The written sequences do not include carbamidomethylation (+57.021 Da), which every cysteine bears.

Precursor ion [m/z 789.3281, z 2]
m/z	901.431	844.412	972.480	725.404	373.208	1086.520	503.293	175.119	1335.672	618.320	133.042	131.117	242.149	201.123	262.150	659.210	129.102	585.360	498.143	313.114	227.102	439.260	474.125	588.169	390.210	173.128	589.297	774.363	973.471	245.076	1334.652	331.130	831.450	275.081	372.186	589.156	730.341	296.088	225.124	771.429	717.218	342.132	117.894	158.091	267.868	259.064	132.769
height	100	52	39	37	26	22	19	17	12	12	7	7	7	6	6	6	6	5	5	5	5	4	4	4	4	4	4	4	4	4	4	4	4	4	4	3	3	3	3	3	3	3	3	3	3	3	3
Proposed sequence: EDSCNAGPEDIQSR (0.99)
PTMs: only the fixed ones
Theoretical neutral mass: 1576.6424 Da
Precursor mass error: -0.5 ppm
Intensity explained: 66%
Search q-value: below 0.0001
Source protein: Muskelin (Mkln1, O89050)
Position in protein: 443-456
Species: Mus musculus
Neutral mass: 1576.642 Da
Residues the ladder does not order: E1-D2, S3-C4, P8-E9
Interpreted peaks:
- imm C(cam), 133.042
- y1-NH3, 158.091
- y1, 175.119
- int. PE, 227.102
- int. IQ, 242.149
- b2, 245.076
- y2, 262.150
- int. CN, 275.081
- int. PED, 342.132
- y3, 390.210
- b4-H2O, 474.125
- y4, 503.293
- b5-H2O, 588.169
- b5-NH3, 589.156
- y5, 618.320
- b6-H2O, 659.210
- b7-NH3, 717.218
- y6-NH3, 730.341
- y7, 844.412
- y8, 901.431
- y9, 972.480
- y10, 1086.520

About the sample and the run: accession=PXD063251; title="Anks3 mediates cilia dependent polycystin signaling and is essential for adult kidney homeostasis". The specimen is from Mus musculus. Anti-Anks3 immunoprecipitation with Protein G magnetic beads; SDS-PAGE, 75 kDa band excised, in-gel reduction, alkylation and trypsin digestion; nanoACQUITY C18 nanoLC, Orbitrap HCD MS/MS, label-free quantitation, triplicate injections. The sample: strain: Pkd1 flox/flox; Pax8rtTA; TetOCre; material: primary kidney cell culture; extract: anti-Anks3 immunoprecipitate, 75 kDa gel band. enzyme=trypsin. Measured on Q Exactive Plus.